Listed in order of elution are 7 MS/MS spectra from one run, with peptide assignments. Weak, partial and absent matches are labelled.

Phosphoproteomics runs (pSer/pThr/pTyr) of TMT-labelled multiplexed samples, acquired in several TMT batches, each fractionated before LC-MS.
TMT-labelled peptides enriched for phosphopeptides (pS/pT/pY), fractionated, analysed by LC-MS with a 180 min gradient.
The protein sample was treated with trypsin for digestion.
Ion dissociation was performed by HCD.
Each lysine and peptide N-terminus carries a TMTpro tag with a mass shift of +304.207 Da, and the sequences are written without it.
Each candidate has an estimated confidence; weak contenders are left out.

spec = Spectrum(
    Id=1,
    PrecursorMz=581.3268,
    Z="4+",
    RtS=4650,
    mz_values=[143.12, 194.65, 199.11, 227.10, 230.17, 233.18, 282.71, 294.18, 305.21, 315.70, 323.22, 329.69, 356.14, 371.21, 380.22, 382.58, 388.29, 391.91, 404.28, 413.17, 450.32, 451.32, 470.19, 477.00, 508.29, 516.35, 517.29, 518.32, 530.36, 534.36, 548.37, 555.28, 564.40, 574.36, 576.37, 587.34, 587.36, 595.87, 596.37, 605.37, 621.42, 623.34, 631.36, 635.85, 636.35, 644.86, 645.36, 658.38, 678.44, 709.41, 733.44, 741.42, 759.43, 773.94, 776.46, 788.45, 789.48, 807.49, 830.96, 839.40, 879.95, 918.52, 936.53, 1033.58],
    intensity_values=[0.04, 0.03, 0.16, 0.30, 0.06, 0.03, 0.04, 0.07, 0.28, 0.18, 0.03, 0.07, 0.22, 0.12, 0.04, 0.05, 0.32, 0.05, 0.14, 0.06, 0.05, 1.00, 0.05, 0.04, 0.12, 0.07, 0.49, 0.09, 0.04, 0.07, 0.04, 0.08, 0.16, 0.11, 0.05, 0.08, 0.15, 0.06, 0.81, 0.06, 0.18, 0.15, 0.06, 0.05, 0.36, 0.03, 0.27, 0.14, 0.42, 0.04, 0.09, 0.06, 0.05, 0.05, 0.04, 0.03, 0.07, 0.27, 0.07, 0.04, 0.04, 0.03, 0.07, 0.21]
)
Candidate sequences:
1. VNS[+79.9663]ATKPEEGGLK (very high)
Calculated monoisotopic mass: 2321.2814 Da; Precursor error: -1.4 ppm; Measured neutral mass: 2321.278 Da
Fragment matches:
y1 451.32
b6-H3PO4++ 596.37
y7++ 517.29
y4 678.44
b6-H2O++ 636.35
internal PE 227.10
cleaved tag 305.21
y5 807.49
b6++ 645.36
internal PEE 356.14
y7 1033.58
y3 621.42
y2 564.40
internal PE-CO 199.11
b1 404.28
b4-H3PO4 658.38
y7-H2O++ 508.29
b2 518.32
y8++ 733.44
b3-H3PO4 587.34
y6 936.53
y5-H2O 789.48
internal TK 534.36
b11-H3PO4++ 830.96
internal TK-H2O 516.35
internal PEEG 413.17
b5-H3PO4 759.43
b9-H3PO4++ 773.94
internal PEEGG 470.19
b5-H2O 839.40
y2++ 282.71
internal KP 530.36
b11++ 879.95
b8-H3PO4++ 709.41
y6-H2O 918.52

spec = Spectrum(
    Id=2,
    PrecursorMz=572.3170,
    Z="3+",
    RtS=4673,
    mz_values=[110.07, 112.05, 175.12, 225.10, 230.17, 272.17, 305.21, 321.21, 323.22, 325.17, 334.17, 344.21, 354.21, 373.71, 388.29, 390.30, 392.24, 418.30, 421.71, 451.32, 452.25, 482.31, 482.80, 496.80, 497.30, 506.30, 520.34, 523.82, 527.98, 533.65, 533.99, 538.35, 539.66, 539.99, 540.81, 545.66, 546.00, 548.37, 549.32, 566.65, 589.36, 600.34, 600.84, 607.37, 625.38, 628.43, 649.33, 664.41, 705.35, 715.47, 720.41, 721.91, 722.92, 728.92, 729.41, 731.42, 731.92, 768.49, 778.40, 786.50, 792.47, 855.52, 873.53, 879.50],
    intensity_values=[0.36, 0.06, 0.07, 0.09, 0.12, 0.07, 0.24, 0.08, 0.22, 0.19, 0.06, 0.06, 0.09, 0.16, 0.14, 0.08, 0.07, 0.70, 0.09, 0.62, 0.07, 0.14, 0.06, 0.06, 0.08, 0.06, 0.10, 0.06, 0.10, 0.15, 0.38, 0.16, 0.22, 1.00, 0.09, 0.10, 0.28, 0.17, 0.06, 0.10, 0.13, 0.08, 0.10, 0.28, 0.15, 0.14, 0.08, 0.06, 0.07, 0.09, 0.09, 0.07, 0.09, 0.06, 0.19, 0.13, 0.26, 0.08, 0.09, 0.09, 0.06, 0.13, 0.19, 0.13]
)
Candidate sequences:
1. LPISASHS[+79.9663]SK (high)
2. LPISASHSS[+79.9663]K (very low)
Calculated monoisotopic mass: 1713.9312 Da; Precursor error: -1.2 ppm; Measured neutral mass: 1713.929 Da
Fragment matches (best match):
b1 418.30
y1 451.32
Imm-H 110.07
y3-H3PO4 607.37
cleaved tag 305.21
parent-H3PO4+++ 539.66
b6 873.53
y2 538.35
b3 628.43
b6-H2O 855.52
y2-H2O 520.34
y9-H3PO4++ 13C 600.84
y4++ 421.71
b4 715.47
b5 786.50
a1 390.30
y9++ 649.33
y9-H3PO4++ 600.34
b5-H2O 768.49
y3 705.35
b7-H2O++ 496.80

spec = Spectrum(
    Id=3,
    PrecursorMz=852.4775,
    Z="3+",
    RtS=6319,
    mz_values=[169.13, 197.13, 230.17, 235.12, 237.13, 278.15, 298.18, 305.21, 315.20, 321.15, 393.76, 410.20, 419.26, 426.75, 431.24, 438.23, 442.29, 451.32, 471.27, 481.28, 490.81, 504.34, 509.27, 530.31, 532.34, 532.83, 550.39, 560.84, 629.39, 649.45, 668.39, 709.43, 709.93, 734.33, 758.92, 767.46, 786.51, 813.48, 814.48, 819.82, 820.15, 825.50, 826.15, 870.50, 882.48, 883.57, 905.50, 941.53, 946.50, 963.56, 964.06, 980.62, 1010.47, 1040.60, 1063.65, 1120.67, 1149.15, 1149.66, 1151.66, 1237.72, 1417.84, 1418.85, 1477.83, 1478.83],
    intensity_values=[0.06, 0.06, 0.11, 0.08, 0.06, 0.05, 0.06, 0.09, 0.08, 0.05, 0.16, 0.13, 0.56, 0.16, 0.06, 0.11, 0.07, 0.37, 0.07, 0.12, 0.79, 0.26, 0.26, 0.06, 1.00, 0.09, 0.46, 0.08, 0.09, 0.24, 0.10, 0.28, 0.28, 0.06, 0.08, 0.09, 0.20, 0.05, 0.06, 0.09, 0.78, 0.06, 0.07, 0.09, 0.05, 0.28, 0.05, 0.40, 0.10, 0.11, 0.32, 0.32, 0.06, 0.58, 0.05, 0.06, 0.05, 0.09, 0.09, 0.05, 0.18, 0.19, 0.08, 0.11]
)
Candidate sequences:
1. NLPPSGAVPVTGT[+79.9663]PPHVVK (very high)
Calculated monoisotopic mass: 2554.4170 Da; Precursor error: -2.5 ppm; Measured neutral mass: 2554.411 Da
Fragment matches:
b2 532.34
y6++ 490.81
b8 1040.60
b1 419.26
y2 550.39
b7 941.53
y1 451.32
y6 980.62
y5 883.57
internal PPSGAV 509.27
a2 504.34
y3 649.45
y4 786.51
y11-H3PO4 13C 1418.85
y11-H3PO4 1417.84
y4++ 393.76
internal PPSGA 410.20
b13-H3PO4 13C 1478.83
y17-H3PO4++ 963.56
parent-H3PO4+++ 819.82
b3 629.39
cleaved tag 305.21
b6 870.50
b13-H3PO4 1477.83
internal PH 235.12
y8-H3PO4++ 560.84
y5++ 442.29
internal VP-CO 169.13
internal HV 237.13
internal PPHVV 530.31
internal VP 197.13
y8-H3PO4 1120.67
internal PVT 298.18
internal PPHV 431.24
y7-H3PO4 1063.65
b5 813.48

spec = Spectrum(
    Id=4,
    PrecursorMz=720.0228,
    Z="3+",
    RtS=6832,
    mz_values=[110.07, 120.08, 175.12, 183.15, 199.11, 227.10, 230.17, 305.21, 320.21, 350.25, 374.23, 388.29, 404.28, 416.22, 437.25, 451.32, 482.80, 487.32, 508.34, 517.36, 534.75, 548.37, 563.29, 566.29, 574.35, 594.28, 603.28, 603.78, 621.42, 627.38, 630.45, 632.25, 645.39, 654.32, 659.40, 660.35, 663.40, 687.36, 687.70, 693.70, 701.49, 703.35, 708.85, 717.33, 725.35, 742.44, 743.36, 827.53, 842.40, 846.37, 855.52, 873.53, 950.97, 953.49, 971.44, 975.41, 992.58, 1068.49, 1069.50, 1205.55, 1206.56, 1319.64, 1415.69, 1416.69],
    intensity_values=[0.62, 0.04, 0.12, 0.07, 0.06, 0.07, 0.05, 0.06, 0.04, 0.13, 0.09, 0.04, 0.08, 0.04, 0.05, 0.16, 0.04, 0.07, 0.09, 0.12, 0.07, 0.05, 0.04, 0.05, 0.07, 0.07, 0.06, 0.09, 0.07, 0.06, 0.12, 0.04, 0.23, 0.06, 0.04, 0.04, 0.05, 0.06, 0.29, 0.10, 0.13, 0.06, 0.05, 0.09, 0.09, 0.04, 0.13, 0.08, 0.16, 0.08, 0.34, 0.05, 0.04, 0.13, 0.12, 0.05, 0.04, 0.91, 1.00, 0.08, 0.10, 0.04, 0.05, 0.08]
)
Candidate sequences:
1. S[+79.9663]LSAPLHPEFEEVYR (very high)
Calculated monoisotopic mass: 2157.0468 Da; Precursor error: -0.1 ppm; Measured neutral mass: 2157.047 Da
Fragment matches:
y8 13C 1069.50
y8 1068.49
Imm-H 110.07
b6-H3PO4 855.52
b4-H3PO4 645.39
y6 842.40
b6 953.49
b4 743.36
y1 175.12
y7 971.44
y9 13C 1206.56
b4-H2O 725.35
y9 1205.55
y11 13C 1416.69
y8++ 534.75
y9-H2O++ 594.28
b2-H3PO4 487.32
b3-H3PO4 574.35
internal PE 227.10
b3-H2O 654.32
cleaved tag 305.21
internal PE-CO 199.11
parent-H3PO4+++ 687.36
y9++ 603.28
y3 437.25
y4 566.29
y11 1415.69
b7-H3PO4 992.58
internal PEFEE 632.25
b5-H3PO4 742.44
Imm-F 120.08

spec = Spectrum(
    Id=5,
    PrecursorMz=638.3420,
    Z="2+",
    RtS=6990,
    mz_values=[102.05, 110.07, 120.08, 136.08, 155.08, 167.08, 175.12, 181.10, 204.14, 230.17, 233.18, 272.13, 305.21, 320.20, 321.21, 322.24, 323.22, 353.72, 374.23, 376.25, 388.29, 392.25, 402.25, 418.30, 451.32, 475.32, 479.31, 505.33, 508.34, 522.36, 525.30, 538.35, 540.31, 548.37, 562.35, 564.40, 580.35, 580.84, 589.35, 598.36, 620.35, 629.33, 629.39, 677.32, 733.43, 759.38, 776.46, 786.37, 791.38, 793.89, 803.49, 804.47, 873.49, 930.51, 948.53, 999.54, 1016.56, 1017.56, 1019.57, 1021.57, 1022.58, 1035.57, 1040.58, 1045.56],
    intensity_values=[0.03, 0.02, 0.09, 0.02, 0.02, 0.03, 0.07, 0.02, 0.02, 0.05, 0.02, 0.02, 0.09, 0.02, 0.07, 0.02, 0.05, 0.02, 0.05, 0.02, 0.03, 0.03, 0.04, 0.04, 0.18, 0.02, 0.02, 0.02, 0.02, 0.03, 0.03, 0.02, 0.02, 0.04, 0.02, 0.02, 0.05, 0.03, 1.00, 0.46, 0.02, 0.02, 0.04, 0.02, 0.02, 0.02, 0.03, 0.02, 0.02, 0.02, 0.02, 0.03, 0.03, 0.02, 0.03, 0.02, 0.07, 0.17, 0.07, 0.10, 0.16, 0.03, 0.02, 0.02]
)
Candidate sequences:
1. S[+79.9663]ALAFLNR (high)
Calculated monoisotopic mass: 1274.6709 Da; Precursor error: -1.1 ppm; Measured neutral mass: 1274.669 Da
Fragment matches:
parent-H3PO4++ 589.35
Imm-F 120.08
cleaved tag 305.21
y1 175.12
y3 402.25
b4-H3PO4 629.39
y7 804.47
b5-H3PO4 776.46
y5 620.35
y2-NH3 272.13
y6 733.43
parent-H2O++ 629.33

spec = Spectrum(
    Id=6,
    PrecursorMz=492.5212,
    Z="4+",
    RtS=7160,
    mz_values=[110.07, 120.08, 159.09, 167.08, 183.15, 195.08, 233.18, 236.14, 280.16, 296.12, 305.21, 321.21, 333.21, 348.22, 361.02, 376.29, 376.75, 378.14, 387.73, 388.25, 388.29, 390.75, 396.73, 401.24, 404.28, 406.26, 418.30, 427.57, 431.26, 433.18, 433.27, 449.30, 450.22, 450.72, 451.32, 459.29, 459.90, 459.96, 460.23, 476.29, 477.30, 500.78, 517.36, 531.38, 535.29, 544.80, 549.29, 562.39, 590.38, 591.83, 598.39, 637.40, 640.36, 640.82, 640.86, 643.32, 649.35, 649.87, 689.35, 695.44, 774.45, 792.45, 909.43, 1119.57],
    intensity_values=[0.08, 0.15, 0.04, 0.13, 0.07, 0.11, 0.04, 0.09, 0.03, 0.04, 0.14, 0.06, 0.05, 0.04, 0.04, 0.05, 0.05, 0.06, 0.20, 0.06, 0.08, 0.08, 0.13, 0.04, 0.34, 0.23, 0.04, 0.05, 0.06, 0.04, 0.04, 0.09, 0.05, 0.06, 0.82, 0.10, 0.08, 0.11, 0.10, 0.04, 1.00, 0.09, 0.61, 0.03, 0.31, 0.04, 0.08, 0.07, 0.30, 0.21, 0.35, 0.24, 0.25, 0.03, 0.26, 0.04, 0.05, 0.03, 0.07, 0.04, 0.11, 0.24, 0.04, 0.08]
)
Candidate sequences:
1. TALPLS[+79.9663]PEHWK (very high)
Calculated monoisotopic mass: 1966.0574 Da; Precursor error: -0.9 ppm; Measured neutral mass: 1966.056 Da
Fragment matches:
b2 477.30
y1 451.32
y6-H3PO4++ 535.29
b3 590.38
y8-H3PO4++ 13C 640.86
y8-H3PO4++ 640.36
y2 637.40
b1 406.26
y7-H3PO4++ 591.83
y3++ 387.73
cleaved tag 305.21
y3 774.45
b2-H2O 459.29
y8+++ 13C 460.23
y5++ 500.78
a2 449.30
y8+++ 459.90
Imm-H 110.07
y8++ 689.35
a3 562.39
internal PLS[+79.9663] 378.14
Imm-W 159.09
y7++ 640.82

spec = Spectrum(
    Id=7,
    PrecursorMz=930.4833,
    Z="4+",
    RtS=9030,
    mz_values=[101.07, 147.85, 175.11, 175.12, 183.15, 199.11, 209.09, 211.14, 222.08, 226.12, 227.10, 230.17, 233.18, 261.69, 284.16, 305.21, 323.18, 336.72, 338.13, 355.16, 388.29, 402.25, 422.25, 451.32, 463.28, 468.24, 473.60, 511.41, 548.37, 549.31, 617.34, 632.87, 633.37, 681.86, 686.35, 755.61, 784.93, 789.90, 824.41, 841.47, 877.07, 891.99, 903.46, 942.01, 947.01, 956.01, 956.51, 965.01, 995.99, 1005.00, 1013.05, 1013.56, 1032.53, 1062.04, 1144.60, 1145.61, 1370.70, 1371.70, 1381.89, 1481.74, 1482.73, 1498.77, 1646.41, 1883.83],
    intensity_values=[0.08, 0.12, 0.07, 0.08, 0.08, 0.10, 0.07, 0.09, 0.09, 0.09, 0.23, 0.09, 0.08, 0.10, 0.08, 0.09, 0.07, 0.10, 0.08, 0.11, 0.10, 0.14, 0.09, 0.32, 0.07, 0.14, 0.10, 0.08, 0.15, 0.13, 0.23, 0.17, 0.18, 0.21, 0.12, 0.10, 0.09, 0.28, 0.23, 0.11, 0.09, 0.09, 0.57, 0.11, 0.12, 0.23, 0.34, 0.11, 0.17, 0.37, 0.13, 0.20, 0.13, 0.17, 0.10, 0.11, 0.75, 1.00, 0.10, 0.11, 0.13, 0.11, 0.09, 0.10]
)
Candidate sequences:
1. S[+79.9663]ESIKESESLTELVQPEIQPQEFLNR (low)
2. SES[+79.9663]IKESESLTELVQPEIQPQEFLNR (low)
Measured neutral mass: 3717.904 Da
Fragment matches (best match):
y11 13C 1371.70
y11 1370.70
y7 903.46
b12++ 1005.00
b12-H3PO4++ 13C 956.51
b8++ 789.90
b9-H2O++ 824.41
b12-H3PO4++ 956.01
b5++ 617.34
b6++ 681.86
b6-H3PO4++ 13C 633.37
b12-H2O++ 995.99
b6-H3PO4++ 632.87
internal QPEI 468.24
y3 402.25
y12-NH3 13C 1482.73
y4 549.31
y12-NH3 1481.74
y12 1498.77
internal QPE 355.16
y9 13C 1145.61
y9 1144.60
cleaved tag 305.21
y1 175.12
Imm-Q 101.07